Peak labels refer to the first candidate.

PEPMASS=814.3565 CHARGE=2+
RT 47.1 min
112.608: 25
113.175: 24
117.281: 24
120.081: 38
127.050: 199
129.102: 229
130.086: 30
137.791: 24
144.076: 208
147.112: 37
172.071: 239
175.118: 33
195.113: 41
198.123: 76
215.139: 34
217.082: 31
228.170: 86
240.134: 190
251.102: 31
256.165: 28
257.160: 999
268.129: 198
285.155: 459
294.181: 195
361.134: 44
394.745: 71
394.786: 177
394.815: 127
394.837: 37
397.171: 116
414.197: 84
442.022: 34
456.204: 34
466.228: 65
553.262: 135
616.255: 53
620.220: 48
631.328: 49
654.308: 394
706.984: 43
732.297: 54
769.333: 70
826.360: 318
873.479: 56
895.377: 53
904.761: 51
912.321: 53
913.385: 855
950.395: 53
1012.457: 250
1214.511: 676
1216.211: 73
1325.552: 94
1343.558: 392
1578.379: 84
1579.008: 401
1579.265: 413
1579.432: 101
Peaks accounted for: Imm-F 120.081, y1-H2O 129.102, y1-NH3 130.086, a1 144.076, y1 147.112, b1 172.071, int(ES) 217.082, a2 257.160, b2-NH3 268.129, b2 285.155, y2 294.181, int(SGDT) 361.134, b3-NH3 397.171, b3 414.197, y4 466.228, y5 553.262, b5 616.255, y6 654.308, y7 769.333, y8 826.360, y9-H2O 895.377, y9 913.385, y10 1012.457, y12 1214.511, y13-H2O 1325.552, y13 1343.558
Leading candidate: (cam)-NLESDVSGDTSGDFK - 0.70
Measured neutral mass: 1626.698 Da

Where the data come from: The sample was taken from Schistosoma mansoni. Sample conditions: material: esophageal fragment of adult worm; time: adult, 45 days after mouse infection. Protein digestion was performed with trypsin. The mass spectrometer used for acquisition was Q Exactive HF.